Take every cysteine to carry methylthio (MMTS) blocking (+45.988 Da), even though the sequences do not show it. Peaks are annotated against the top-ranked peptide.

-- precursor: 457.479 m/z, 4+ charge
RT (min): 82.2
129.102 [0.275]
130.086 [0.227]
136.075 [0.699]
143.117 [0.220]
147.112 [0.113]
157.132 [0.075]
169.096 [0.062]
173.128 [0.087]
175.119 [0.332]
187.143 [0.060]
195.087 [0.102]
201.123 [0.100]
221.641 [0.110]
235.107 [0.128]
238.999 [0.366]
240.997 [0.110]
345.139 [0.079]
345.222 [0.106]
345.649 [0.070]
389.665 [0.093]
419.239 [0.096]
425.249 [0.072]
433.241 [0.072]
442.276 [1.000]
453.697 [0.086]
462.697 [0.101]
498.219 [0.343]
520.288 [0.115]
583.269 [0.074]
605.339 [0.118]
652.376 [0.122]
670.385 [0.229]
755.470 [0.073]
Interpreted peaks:
Imm-Y	136.08
internal PA	169.10
y1	175.12
b2	195.09
y4^2+	221.64
internal SF	235.11
y3	345.22
b7^2+	345.65
y4-NH3	425.25
y4	442.28
b9-H2O^2+	453.70
b9^2+	462.70
b10^2+	498.22
y5	605.34
Top hit: GHDGSVHSFAVQYPAVR (near certain)
Mods: none
Formula: C81H119N25O24
Calculated mass: 1825.8860 Da
Explained intensity: 56%
Backbone bonds with an ion: 8 of 16
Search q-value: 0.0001
Taxon: Saccharomyces cerevisiae
Precursor neutral mass: 1825.887 Da

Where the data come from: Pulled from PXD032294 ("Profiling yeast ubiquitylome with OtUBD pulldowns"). Organism: Saccharomyces cerevisiae. Sample details: material: whole cell lysate, affinity pulldown eluate; medium: YPD; time: mid-exponential phase. For digestion, trypsin was used. Acquisition was done on Q Exactive.